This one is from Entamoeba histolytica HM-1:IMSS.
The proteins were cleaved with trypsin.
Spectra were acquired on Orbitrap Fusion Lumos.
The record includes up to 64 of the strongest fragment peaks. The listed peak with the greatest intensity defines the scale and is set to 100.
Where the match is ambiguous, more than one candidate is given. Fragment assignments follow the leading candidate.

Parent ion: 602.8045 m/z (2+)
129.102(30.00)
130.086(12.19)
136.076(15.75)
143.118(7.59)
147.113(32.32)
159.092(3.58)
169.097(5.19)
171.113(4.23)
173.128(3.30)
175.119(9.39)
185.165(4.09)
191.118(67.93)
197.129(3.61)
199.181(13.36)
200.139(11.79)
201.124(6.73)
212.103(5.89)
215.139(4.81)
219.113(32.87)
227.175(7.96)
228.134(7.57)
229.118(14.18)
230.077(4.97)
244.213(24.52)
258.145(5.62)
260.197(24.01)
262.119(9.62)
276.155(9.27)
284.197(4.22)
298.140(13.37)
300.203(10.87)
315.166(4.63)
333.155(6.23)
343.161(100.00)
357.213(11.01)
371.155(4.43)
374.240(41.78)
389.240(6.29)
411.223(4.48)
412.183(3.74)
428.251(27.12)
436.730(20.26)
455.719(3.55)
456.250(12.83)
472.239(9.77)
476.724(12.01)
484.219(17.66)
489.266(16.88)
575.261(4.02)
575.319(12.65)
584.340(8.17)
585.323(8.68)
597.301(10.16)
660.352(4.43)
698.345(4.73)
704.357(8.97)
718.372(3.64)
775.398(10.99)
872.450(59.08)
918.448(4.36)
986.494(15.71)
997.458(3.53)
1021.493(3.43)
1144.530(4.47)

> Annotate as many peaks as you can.
| m/z | ion |
|---|---|
| 147.113 | y1 +K |
| 276.155 | y2 +E |
| 389.240 | y3 +I |
| 575.319 | y4 +W |
| 704.357 | y5 +E |
| 775.398 | y6 +A |
| 872.450 | y7 +P |
| 436.730 | y7²⁺ |
| 986.494 | y8 +N |
| 219.113 | b2 +AF |
| 333.155 | b3 +N |
| 129.102 | y1-H2O |
| 130.086 | y1-NH3 |
| 258.145 | y2-H2O |
| 484.219 | b5-NH3 |
| 191.118 | a2 |
| 298.140 | int. PAE |
| 412.183 | int. NPAE |
| 597.301 | int. PAEWI |
| 159.092 | imm. W |

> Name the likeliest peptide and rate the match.
AFNPAEWIEK
Confidence: 0.99

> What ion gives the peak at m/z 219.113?
The signal at m/z 219.113 is annotated b2: the first 2 residues (AF), charge 1+.